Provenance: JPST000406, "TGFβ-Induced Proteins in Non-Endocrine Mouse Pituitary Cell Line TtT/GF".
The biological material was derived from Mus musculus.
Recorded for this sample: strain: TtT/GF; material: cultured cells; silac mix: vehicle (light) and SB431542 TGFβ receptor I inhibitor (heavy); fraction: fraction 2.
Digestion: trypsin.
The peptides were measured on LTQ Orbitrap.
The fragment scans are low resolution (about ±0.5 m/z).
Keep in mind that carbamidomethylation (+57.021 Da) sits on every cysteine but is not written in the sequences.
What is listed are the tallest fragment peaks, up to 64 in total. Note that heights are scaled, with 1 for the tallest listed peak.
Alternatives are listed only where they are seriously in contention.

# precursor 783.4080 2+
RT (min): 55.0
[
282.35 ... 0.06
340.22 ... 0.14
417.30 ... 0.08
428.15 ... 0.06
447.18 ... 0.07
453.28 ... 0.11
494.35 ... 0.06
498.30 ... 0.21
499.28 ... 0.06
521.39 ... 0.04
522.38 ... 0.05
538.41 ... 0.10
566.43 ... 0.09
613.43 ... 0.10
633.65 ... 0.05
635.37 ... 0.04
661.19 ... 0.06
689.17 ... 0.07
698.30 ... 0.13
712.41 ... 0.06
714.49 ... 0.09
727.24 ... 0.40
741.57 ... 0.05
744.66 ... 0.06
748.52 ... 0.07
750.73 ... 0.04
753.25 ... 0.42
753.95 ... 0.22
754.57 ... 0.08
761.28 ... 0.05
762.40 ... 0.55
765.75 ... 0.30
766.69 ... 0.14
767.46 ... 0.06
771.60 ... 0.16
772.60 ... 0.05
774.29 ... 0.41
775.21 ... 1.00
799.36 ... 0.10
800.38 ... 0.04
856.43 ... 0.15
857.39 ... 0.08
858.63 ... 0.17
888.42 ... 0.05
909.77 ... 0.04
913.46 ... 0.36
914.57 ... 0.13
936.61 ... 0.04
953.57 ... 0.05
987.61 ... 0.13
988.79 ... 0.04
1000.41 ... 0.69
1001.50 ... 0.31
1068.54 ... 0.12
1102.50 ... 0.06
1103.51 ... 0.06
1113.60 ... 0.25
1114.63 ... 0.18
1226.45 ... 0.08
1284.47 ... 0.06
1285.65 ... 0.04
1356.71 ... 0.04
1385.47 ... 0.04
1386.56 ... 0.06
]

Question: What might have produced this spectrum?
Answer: IPELLSGGSVDSETR(+6) (firm)

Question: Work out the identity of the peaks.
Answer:
| m/z | ion |
|---|---|
| 282.35 | y2+ |
| 498.30 | y4+ |
| 613.43 | y5+ |
| 712.41 | y6+ |
| 799.36 | y7+ |
| 856.43 | y8+ |
| 913.46 | y9+ |
| 1000.41 | y10+ |
| 1113.60 | y11+ |
| 727.24 | y14++ |
| 340.22 | b3+ |
| 453.28 | b4+ |
| 566.43 | b5+ |
| 767.46 | b8+ |
| 953.57 | b10+ |
| 1068.54 | b11+ |
| 635.37 | b6-H2O+ |
| 538.41 | a5+ |
| 774.29 | prec-H2O++ |
| 499.28 | y4+ isotope |
| 800.38 | y7+ isotope |
| 857.39 | y8+ isotope |
| 914.57 | y9+ isotope |
| 1001.50 | y10+ isotope |
| 1114.63 | y11+ isotope |

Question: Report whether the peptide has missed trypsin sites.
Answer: There are none.